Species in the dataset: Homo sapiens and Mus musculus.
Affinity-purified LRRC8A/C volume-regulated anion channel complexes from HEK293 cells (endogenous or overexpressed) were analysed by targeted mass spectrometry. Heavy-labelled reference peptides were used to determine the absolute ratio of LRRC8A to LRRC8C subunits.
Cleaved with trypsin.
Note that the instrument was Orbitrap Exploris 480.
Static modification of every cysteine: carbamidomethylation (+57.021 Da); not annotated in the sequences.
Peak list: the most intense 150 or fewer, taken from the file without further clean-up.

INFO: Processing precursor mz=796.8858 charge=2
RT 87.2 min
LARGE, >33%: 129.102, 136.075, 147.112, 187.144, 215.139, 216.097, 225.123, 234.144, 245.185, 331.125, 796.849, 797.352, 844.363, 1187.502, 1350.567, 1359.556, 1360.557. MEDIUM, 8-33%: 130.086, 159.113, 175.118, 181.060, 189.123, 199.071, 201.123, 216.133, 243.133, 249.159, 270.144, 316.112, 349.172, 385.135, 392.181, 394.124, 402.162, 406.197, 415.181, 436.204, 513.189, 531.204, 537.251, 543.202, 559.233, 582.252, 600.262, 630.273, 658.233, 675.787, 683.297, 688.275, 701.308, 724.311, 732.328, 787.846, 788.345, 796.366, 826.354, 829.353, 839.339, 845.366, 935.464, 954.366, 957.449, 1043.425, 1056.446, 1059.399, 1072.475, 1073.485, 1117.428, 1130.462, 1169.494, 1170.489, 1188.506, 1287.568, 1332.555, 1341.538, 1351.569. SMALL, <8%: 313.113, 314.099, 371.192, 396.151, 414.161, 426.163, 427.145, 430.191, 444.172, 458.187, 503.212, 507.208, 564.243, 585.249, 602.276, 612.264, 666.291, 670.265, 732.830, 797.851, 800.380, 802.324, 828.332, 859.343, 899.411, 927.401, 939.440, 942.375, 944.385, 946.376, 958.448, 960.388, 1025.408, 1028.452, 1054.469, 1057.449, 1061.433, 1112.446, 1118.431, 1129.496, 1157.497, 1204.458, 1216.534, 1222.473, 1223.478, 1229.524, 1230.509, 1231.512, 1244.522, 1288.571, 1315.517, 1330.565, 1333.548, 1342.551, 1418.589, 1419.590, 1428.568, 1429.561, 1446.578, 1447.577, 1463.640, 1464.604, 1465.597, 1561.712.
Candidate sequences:
1) SQDAEVGDGTTSVTLL (99%)
Theoretical neutral mass: 1591.7577 Da
Precursor error: -0.4 ppm
Bonds covered: 10 of 15
Neutral mass: 1591.757 Da
Peptide ends: one end was not made by the enzyme
Residues the ladder does not order: S1-Q2, G7-D8, S12-T14
Fragment annotation:
ion	m/z
b2-NH3	199.071
b2	216.097
y2	245.185
b3-H2O	313.113
b3-NH3	314.099
b3	331.125
b4-NH3	385.135
b4	402.162
a5	503.212
b5-H2O	513.189
b5	531.204
a6	602.276
b6-H2O	612.264
b6	630.273
b7-NH3	670.265
b8	802.324
b9	859.343
b10-H2O	942.375
b10	960.388
b11-H2O	1043.425
b11	1061.433
b12-H2O	1130.462
b13-H2O	1229.524
b13-NH3	1230.509
b13-NH3 isotope	1231.512
b14-H2O	1330.565